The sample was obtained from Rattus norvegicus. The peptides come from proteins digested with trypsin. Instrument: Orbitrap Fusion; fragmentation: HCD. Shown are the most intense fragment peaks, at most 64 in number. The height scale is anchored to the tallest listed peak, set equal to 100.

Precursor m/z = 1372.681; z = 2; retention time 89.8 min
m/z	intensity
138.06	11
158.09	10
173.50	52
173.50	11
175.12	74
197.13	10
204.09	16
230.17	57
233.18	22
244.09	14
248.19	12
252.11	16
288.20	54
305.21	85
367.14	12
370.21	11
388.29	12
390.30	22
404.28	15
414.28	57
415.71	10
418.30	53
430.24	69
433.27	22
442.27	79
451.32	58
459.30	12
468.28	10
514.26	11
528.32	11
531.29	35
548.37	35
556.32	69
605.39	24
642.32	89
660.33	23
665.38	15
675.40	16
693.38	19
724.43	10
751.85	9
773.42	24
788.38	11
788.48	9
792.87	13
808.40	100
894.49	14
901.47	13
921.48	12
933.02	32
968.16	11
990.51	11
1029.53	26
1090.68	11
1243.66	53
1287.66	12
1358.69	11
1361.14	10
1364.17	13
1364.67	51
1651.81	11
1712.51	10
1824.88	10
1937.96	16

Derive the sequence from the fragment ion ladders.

Precursor m/z 1372.681, charge 2+, neutral mass 2743.347 Da.

From the C-terminus, the y series, with water plus one proton (19.018) as its origin:
y1 175.12: +156.10 = R
y2 288.20: +113.08 = L/I
y4 531.29: +243.09 = perhaps D + Q, or E + N, or G + W (order unknown)
y5 660.33: +129.04 = E
y6 773.42: +113.09 = L/I
y7 901.47: +128.05 = Q
y8 1029.53: +128.06 = Q
y10 1243.66: +214.13 = perhaps L/I + T (order unknown)
y11 1358.69: +115.03 = D
Between the last y ion and the whole peptide (MH+): 1385.66 = a gap, left open

b fragments, read from the N-terminus, starting with one proton (1.007):
b1 442.27: +441.26 = H with the terminal +304.21
b2 556.32: +114.05 = N
b3 693.38: +137.06 = H
b4 808.40: +115.02 = D
b5 921.48: +113.08 = L/I

Given the precursor mass, the b ion at 921.48 and the y ion at 1358.69 break bonds that are 465.19 apart: a gap, left open

That gives [+304.2071]-HNHDL{465.19}D{214.13}QQLE{243.09}LR; these steps do not settle the rest. L = Leu or Ile.

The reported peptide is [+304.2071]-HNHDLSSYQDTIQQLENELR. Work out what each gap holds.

465.19 Da is SSYQ, whose residues add up to 465.186.
214.13 Da is TI, whose residues add up to 214.132.
243.09 Da is NE, whose residues add up to 243.086.
Its calculated mass is 2743.349 Da, and the precursor gives 2743.347.

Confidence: 0.99
Fragment annotation: {"b4": 808.40, "y5-H2O": 642.32, "cleaved tag": 305.21, "b1": 442.27, "y1": 175.12, "b2": 556.32, "a1": 414.28, "y2": 288.20, "y10": 1243.66, "y4": 531.29, "y8": 1029.53, "y6": 773.42, "y5": 660.33, "b3": 693.38, "internal-NH": 252.11, "a3": 665.38, "internal-QD": 244.09, "p-NH3++": 1364.17, "b11-H2O++": 792.87, "y7": 901.47, "b5": 921.48, "internal-NHD": 367.14, "y11": 1358.69, "y4-NH3": 514.26, "internal-IQQ": 370.21, "a2": 528.32, "b6-H2O": 990.51, "y1-NH3": 158.09}